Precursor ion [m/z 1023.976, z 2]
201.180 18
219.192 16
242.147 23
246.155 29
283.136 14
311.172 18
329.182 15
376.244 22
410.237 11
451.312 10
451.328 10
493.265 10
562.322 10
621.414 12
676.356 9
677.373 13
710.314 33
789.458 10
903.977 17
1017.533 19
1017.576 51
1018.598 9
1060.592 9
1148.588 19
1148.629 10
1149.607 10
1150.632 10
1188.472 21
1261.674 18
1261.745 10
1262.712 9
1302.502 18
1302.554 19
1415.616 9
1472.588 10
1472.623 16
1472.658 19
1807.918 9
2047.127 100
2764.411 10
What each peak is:
y2 +AR	246.155
y6	710.314
y10	1188.472
y11 +N	1302.502
y12 +L	1415.616
y13 +G	1472.623
b2 +LQ	242.147
b3 +S	329.182
b3-H2O	311.172
b4-H2O	410.237
Matches:
- LQSVFGLNSEFDSFDDAR, 90%
Mods: none
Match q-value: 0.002
Stretches of unproven order: L1-Q2, V4-F5, S9-D12, S13-D16, A17-R18

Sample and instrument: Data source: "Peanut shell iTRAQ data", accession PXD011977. The specimen is from Arachis hypogaea. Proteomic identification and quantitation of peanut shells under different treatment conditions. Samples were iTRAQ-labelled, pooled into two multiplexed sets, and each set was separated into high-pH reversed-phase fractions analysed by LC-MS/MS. Sample details: run type: fraction series; material: shell; extract: high-pH reversed-phase peptide fraction; itraq channels: mixed treatment conditions. Protein cleavage by trypsin. Acquired on TripleTOF 5600.